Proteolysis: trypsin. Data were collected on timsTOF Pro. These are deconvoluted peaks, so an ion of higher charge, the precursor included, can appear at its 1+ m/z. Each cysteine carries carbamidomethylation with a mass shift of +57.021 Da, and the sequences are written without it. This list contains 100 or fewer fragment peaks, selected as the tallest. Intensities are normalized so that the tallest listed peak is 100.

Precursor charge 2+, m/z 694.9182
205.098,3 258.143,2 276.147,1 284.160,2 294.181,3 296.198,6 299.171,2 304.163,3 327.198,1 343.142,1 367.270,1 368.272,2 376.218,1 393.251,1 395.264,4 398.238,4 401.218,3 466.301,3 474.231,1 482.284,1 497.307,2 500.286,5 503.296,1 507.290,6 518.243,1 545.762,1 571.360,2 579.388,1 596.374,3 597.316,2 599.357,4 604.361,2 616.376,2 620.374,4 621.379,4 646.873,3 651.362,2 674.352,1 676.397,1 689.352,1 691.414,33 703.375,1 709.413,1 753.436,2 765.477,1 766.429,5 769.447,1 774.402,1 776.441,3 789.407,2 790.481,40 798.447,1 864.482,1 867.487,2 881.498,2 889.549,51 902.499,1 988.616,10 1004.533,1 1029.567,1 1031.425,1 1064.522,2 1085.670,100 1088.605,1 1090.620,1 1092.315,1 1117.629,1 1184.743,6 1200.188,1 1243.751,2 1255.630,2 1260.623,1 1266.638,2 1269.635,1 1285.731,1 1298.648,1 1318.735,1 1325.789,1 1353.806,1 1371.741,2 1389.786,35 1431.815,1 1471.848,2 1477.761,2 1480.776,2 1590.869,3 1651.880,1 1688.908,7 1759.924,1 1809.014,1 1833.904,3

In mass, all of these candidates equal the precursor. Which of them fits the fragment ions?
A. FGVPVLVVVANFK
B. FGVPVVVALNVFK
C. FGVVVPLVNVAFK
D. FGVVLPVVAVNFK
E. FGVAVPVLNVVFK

B fits best.

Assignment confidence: 99%
Matched peaks: 205.098 b2, 294.181 y2, 296.198 int VPV, 299.171 int ALN, 304.163 b3, 376.218 y3-17, 393.251 y3, 395.264 int VPVV, 398.238 int VALN, 401.218 b4, 466.301 int PVVVA, 482.284 b5-18, 500.286 b5, 507.290 y4, 571.360 a6, 579.388 int PVVVAL, 599.357 b6, 620.374 y5, 621.379 y12^2, 691.414 y6, 769.447 b8, 790.481 y7, 889.549 y8, 988.616 y9, 1085.670 y10, 1184.743 y11